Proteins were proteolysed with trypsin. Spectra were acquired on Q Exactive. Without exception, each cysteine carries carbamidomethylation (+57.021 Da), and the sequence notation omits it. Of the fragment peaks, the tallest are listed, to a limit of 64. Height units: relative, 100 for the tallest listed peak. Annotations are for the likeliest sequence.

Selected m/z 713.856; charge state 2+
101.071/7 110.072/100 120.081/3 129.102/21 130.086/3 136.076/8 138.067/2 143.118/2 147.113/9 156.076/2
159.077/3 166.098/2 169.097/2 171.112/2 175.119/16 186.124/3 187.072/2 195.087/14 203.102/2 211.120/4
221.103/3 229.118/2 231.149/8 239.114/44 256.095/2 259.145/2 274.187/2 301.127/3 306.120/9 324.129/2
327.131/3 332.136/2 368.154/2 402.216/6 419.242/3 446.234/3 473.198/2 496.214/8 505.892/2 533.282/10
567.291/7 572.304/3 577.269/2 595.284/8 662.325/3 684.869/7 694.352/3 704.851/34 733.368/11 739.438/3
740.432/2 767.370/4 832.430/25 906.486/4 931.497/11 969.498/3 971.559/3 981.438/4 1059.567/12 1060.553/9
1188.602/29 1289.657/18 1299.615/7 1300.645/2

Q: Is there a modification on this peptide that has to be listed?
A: The answer is no.

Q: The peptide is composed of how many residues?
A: Residue count: 12.

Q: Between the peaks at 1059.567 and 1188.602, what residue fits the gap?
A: Spacing 129.035 -> glutamate (E), residue mass 129.043.

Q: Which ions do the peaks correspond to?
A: 175.12 (y1 +R), 419.24 (y3 +PF), 533.28 (y4 +N), 662.33 (y5 +E), 733.37 (y6 +A), 832.43 (y7 +V), 931.50 (y8 +V), 1059.57 (y9 +Q), 1188.60 (y10 +E), 1289.66 (y11 +T), 239.11 (b2 +HT), 368.15 (b3 +E), 496.21 (b4 +Q), 595.28 (b5 +V), 694.35 (b6 +V), 402.22 (y3-NH3), 221.10 (b2-H2O), 577.27 (b5-H2O), 211.12 (a2), 567.29 (a5), 704.85 (precursor-H2O(2+)), 143.12 (VA-CO internal), 171.11 (VA internal), 101.07 (imm(Q)), 110.07 (imm(H)), 120.08 (imm(F))

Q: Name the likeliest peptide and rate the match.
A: HTEQVVAENPFR
Confidence: high, 99%

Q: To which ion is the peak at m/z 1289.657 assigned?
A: m/z 1289.657 is y11: the last 11 residues (TEQVVAENPFR), charge 1+.